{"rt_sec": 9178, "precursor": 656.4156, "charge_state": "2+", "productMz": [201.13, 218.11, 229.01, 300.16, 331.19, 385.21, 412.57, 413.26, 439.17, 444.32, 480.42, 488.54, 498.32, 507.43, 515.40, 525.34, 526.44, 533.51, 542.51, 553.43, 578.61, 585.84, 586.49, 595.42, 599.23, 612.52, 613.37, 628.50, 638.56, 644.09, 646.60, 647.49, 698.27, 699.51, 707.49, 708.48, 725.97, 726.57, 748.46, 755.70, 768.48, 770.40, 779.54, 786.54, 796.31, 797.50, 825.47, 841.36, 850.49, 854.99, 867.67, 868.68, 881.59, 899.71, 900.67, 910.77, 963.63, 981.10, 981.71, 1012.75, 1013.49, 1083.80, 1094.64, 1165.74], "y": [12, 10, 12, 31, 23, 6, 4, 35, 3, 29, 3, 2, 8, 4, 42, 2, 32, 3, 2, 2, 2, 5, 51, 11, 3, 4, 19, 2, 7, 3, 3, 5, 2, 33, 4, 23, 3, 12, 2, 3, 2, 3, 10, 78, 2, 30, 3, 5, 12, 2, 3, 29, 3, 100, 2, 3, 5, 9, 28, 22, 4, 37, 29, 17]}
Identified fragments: 899.71 = y9, 786.54 = y8, 586.49 = y6, 515.40 = y5, 1083.80 = y11, 413.26 = b4, 699.51 = y7, 526.44 = b5, 300.16 = b3, 797.50 = b8, 868.68 = b9, 444.32 = y4, 1094.64 = b11, 981.71 = b10, 331.19 = y3, 708.48 = b7-H2O, 1012.75 = y10, 613.37 = b6, 1165.74 = b12, 229.01 = b2, 201.13 = a2 or y2-NH3, 726.57 = b7, 850.49 = b9-H2O, 595.42 = b6-H2O, 218.11 = y2, 779.54 = b8-H2O, 963.63 = b10-H2O, 647.49 = prec-H2O 2+, 881.59 = y9-H2O, 542.51 = y11 2+, 900.67 = y9 M+1, 768.48 = y8-H2O
ID: DIAILSLAALLAK (99%)
Modified residues: none | Theoretical neutral mass: 1310.8173 Da | Share of listed intensity explained: 87% | Bonds covered: 11 of 12 | Protein: Uncharacterized protein YeaC (yeaC, P94474) | Position in protein: 27-39 | Organism: Bacillus subtilis

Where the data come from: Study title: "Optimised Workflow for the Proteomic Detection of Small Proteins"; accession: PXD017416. The sample was prepared from Bacillus subtilis subsp. subtilis str. 168. Conditions of this sample: strain: 168 trp+; material: cells; extract: trypsin digest; method: LTQ Orbitrap Elite, CID. The sample was digested using trypsin. The fragmentation method was CID. Fragments were measured at unit resolution, so match them within 0.5 m/z.